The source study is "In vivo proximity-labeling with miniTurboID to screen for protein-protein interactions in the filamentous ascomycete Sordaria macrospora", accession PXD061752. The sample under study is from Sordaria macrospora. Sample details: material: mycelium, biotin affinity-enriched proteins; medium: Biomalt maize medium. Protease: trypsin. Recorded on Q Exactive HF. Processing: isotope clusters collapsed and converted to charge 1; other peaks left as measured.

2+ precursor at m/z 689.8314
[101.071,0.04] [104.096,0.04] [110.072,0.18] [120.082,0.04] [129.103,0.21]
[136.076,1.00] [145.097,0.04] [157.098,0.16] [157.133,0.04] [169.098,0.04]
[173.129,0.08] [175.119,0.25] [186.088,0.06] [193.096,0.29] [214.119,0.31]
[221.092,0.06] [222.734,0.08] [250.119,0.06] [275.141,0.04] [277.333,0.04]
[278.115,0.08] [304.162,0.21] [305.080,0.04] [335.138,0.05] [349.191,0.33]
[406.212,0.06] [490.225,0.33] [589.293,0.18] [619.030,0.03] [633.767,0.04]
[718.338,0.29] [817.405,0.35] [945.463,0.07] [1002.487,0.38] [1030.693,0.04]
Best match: VGGYGQVEVGEER
Confidence: 99%
Formula: C58H91N17O22; Theoretical neutral mass: 1377.6525 Da; Share of listed intensity explained: 78%; Cleavages seen: 10 of 12; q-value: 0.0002; Protein: Cytomegalovirus gH-receptor family protein (SMACR_07736, A0A8S8ZQX9); Residues: 978-990; Protein's organism: Sordaria macrospora; Measured neutral mass: 1377.648 Da; Order not shown by the fragments: V1-G2, G10-E11
Identified fragments: 101.071 -> immonium Q, 129.103 -> a2, 136.076 -> immonium Y, 157.098 -> b2, 175.119 -> y1, 186.088 -> int(GQ), 193.096 -> int(GY-CO), 214.119 -> b3, 221.092 -> int(GY), 278.115 -> int(GGY), 304.162 -> y2, 335.138 -> int(GGYG), 490.225 -> y4, 589.293 -> y5, 718.338 -> y6, 817.405 -> y7, 945.463 -> y8, 1002.487 -> y9